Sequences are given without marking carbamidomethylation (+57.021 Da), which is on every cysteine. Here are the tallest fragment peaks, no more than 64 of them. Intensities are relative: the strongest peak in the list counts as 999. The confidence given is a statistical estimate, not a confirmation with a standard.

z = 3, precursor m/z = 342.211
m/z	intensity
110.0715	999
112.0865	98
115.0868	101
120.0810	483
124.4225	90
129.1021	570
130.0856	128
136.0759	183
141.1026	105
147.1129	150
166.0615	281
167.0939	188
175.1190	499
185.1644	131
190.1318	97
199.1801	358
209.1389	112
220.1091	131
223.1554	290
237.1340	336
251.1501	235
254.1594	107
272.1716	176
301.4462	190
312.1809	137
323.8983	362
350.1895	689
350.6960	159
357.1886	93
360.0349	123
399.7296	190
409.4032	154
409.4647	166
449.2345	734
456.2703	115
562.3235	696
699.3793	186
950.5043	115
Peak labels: 175.1190 y1+, 312.1809 y2+, 449.2345 y3+, 562.3235 y4+, 699.3793 y5+, 350.1895 y5++, 399.7296 y6++, 456.2703 y7++, 199.1801 a2+, 209.1389 int(VH-CO), 223.1554 int(HL-CO), 237.1340 int(VH), 251.1501 int(HL), 110.0715 H immonium, 112.0865 R-NH3 immonium
Top candidate: LLVHLHHR
Confidence: very high, 99%
PTMs: none | Elemental formula: C47H77N17O9 | Calculated mass: 1023.6090 Da | Share of listed intensity explained: 57% | Cleavages seen: 7 of 7 | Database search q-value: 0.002 | Protein's organism: Equus caballus | Order taken from the database: none

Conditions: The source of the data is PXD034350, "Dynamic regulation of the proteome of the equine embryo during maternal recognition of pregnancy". Biological source: Equus caballus. Sample conditions: material: embryo (conceptus). The protease here was trypsin. Spectra were acquired by HCD fragmentation; the instrument was Q Exactive HF.